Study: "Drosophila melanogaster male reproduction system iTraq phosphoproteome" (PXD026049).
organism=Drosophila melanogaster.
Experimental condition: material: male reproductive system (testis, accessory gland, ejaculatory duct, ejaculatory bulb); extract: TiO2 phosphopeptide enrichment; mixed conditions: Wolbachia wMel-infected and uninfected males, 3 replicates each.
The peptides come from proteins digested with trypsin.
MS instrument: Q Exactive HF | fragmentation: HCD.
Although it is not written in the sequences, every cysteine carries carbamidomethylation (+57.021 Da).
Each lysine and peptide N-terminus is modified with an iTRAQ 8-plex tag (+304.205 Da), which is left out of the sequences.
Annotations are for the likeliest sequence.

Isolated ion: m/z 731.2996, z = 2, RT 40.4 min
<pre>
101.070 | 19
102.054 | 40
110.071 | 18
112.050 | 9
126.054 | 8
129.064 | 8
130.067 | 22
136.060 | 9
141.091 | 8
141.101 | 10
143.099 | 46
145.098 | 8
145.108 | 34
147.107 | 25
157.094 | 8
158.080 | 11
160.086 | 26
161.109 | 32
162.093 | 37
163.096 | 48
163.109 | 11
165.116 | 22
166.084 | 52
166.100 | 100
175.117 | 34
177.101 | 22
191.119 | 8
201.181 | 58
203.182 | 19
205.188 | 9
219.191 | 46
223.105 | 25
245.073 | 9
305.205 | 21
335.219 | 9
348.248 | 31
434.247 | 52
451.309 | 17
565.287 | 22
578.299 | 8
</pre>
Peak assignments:
166.084: y1
223.105: y2
434.247: b1
565.287: b2
102.054: Imm-E
Best hit: EMAEDDEDGF
Estimated confidence: good
Modifications: only the fixed ones
Calculated monoisotopic mass: 1460.5920 Da
Mass error: -5.0 ppm
Bonds covered: 4 of 9
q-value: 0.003
Neutral mass: 1460.585 Da
Order not fixed by the main ion series: A3-D8